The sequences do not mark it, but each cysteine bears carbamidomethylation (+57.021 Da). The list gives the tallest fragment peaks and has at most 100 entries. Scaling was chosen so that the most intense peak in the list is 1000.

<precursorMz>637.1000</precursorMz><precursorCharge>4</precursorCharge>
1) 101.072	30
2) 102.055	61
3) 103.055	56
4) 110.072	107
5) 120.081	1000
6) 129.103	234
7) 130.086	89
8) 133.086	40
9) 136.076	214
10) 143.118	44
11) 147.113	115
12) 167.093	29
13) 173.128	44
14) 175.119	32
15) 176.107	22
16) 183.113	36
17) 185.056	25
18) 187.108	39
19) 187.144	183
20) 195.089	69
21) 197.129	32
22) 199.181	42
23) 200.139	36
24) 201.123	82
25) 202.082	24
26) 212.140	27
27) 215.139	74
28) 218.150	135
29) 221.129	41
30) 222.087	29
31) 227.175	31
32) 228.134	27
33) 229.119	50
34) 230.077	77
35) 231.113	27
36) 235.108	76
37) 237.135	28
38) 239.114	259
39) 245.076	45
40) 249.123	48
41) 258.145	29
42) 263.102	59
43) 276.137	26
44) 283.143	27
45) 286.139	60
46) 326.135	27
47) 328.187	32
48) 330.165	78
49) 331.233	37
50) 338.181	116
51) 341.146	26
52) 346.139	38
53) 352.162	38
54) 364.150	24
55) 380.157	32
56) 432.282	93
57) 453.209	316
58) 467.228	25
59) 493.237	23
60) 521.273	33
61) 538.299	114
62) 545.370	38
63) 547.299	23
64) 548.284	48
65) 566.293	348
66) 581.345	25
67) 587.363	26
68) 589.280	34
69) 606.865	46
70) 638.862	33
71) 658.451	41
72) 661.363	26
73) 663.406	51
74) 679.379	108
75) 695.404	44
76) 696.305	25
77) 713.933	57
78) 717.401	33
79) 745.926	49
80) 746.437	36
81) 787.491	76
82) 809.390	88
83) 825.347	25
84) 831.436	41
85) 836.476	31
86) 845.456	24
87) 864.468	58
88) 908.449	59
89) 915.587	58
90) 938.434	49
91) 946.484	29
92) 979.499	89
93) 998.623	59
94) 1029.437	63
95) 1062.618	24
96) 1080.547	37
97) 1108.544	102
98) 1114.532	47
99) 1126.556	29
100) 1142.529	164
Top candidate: THVDILNDFTLDVM[Oxidation]KELITLAK (90%)
Mods: oxidation on M14
Protein match: Uridine 5'-monophosphate synthase (UMPS, P11172)
Residues whose order the peaks leave open: T1-H2, N7-D8
Peaks accounted for: 102.06 is Imm-E | 110.07 is Imm-H | 120.08 is Imm-F | 129.10 is y1-H2O | 130.09 is y1-NH3 | 147.11 is y1 | 187.14 is int TL-CO | 197.13 is int TL-H2O | 199.18 is int IL-CO | 200.14 is y2-H2O | 201.12 is y2-NH3 | 202.08 is int ND-CO | 215.14 is int TL | 218.15 is y2 | 221.13 is int FT-CO | 227.18 is int IL | 228.13 is int LN | 229.12 is int DI | 230.08 is int ND | 231.11 is int FT-H2O | 235.11 is int DF-CO | 237.14 is int HV | 239.11 is b2 | 249.12 is int FT | 258.15 is int KE | 263.10 is int DF | 276.14 is int M[Oxidation]K | 328.19 is int VDI | 330.17 is int TLD | 331.23 is y3 | 338.18 is b3 | 346.14 is int DFT-H2O | 352.16 is int HVD | 364.15 is int DFT | 432.28 is y4 | 453.21 is b4 | 538.30 is a5 | 545.37 is y5 | 548.28 is b5-H2O | 566.29 is b5 | 581.35 is y10^2+ | 606.87 is y11-CH4SO^2+ | 638.86 is y11^2+ | 658.45 is y6 | 661.36 is b6-H2O | 663.41 is y12-CH4SO^2+ | 679.38 is b6 | 695.40 is y12^2+ | 713.93 is y13-CH4SO^2+ | 745.93 is y13^2+ | 787.49 is y7 | 908.45 is b8 | 915.59 is y8 | 998.62 is y9-CH4SO | 1062.62 is y9

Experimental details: Species: Homo sapiens. The sample: material: primary fibroblasts; treatment: untreated control; extract: cytoplasmic fraction; method: LC-MS/MS data-dependent, Q Exactive, label-free. Proteolytic enzyme: trypsin. Spectra were acquired by HCD fragmentation.